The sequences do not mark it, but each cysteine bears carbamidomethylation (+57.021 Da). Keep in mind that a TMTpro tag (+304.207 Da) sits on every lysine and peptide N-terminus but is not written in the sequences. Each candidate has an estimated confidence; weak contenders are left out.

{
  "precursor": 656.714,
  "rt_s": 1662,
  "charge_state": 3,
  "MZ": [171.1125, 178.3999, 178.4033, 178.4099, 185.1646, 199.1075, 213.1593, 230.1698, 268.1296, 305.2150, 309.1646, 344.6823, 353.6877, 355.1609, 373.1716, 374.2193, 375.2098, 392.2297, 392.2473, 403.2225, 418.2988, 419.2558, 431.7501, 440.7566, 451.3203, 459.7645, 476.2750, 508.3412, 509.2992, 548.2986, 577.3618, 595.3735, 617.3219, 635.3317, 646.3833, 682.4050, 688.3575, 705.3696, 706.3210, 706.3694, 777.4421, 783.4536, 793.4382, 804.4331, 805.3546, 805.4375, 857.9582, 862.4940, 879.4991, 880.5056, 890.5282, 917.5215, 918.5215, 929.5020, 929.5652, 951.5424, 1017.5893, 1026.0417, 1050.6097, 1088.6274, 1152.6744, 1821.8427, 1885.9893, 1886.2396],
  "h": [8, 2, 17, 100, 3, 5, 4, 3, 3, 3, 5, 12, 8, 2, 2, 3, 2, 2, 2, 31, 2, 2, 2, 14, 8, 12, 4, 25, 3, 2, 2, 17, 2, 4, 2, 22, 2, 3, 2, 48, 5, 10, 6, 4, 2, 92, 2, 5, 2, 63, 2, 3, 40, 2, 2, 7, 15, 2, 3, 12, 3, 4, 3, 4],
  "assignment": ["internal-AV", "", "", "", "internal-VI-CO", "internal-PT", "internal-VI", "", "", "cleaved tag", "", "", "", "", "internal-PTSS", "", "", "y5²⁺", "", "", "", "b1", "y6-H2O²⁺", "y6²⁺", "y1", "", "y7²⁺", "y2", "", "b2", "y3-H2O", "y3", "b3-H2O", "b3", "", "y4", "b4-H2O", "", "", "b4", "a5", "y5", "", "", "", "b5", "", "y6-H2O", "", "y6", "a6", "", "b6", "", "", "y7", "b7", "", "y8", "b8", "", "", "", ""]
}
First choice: NESAVIVAPTSSGK 0.99
Formula: C73[13C]14H148N18[15N]4O28
Monoisotopic mass: 1967.1185 Da
Backbone bonds with an ion: 13 of 13
Measured neutral mass: 1967.120 Da
Residues whose order the peaks leave open: none

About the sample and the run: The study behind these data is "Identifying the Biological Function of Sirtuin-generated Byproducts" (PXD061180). The sample material stems from Homo sapiens. Experimental condition: strain: HCT116; material: cell lysate; extract: soluble fraction after 48-58 °C heat gradient; multiplexed treatments: water control, O-acetyl-ADP-ribose, ADP-ribose, nicotinamide, NAD, AMP (1 mM each). Protein digestion was performed with trypsin. Mass spectrometer: Orbitrap Fusion Lumos. Fragmentation method: HCD.